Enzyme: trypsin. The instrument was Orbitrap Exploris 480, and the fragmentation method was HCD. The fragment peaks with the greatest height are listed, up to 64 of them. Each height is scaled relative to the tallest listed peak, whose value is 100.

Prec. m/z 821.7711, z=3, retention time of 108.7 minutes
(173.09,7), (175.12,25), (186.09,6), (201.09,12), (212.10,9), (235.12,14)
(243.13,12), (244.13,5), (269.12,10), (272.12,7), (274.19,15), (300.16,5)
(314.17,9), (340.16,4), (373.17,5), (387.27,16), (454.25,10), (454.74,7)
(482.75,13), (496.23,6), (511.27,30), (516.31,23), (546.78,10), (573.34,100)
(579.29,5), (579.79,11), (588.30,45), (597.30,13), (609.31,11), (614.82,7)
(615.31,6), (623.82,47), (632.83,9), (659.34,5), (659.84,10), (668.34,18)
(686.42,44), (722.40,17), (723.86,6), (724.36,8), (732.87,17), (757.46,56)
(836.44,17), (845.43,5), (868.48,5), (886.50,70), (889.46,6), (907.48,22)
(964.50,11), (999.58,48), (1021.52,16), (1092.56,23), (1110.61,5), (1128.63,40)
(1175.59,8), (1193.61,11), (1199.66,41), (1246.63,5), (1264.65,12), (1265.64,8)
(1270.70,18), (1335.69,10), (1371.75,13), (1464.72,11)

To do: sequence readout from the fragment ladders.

The precursor appears at m/z 821.7711 with charge 3+; its neutral mass is 2462.291 Da.

In the y series, reading runs from the C-terminus and begins at water plus a proton (19.018):
y1 175.12: +156.10 = R
y2 274.19: +99.07 = V
y3 387.27: +113.08 = L/I
y4 516.31: +129.04 = E
y5 573.34: +57.03 = G
y6 686.42: +113.08 = L/I
y7 757.46: +71.04 = A
y8 886.50: +129.04 = E
y9 999.58: +113.08 = L/I
y10 1128.63: +129.05 = E
y11 1199.66: +71.03 = A
y12 1270.70: +71.04 = A
y13 1371.75: +101.05 = T
Difference between MH+ and the last y ion: 1091.55 = a gap that this step does not resolve

Starting from a proton (1.007), the b series reads from the N-terminus:
b2 235.12: +234.11 = possibly A + Y, or F + S, or H + P
b4 496.23: +261.11 = possibly F + N
b5 609.31: +113.08 = L/I
b6 722.40: +113.09 = L/I
b7 836.44: +114.04 = N
b8 907.48: +71.04 = A
b9 964.50: +57.02 = G
b10 1021.52: +57.02 = G
b11 1092.56: +71.04 = A
b12 1193.61: +101.05 = T
b13 1264.65: +71.04 = A
b14 1335.69: +71.04 = A
b15 1464.72: +129.03 = E

What the steps support is <gap 234.11><gap 261.11>LLNAGGATAAELEALGELVR; they leave the rest open. L stands for leucine or isoleucine, which have the same mass.

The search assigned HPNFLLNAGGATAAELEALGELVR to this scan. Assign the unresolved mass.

234.11 Da is HP, whose residues add up to 234.112.
261.11 Da is NF, whose residues add up to 261.111.
Calculated mass 2462.292 Da; observed 2462.291 Da.

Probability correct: 0.99
Peak labels: int(AT) = 173.09, y1 = 175.12, int(NA) = 186.09, int(AE) = 201.09, int(PN) = 212.10, b2 = 235.12, int(EL) = 243.13, int(ATA) = 244.13, int(AAE) = 272.12, y2 = 274.19, int(LGE) = 300.16, int(AEL) = 314.17, int(TAAE) = 373.17, y3 = 387.27, b9^2 = 482.75, b4 = 496.23, b10^2 = 511.27, y4 = 516.31, b11^2 = 546.78, y5 = 573.34, b12-H2O^2 = 588.30, b12^2 = 597.30, b5 = 609.31, b13-H2O^2 = 623.82, b13^2 = 632.83, b14-H2O^2 = 659.34, b14^2 = 668.34, y6 = 686.42, b6 = 722.40, b15-H2O^2 = 723.86, b15-H2O^2 13C = 724.36, b15^2 = 732.87, y7 = 757.46, b7 = 836.44, y8-H2O = 868.48, y8 = 886.50, b8 = 907.48, b9 = 964.50, y9 = 999.58, b10 = 1021.52, b11 = 1092.56, y10-H2O = 1110.61, y10 = 1128.63, b12-H2O = 1175.59, b12 = 1193.61, y11 = 1199.66, b13-H2O = 1246.63, b13 = 1264.65, y12 = 1270.70, b14 = 1335.69, y13 = 1371.75, b15 = 1464.72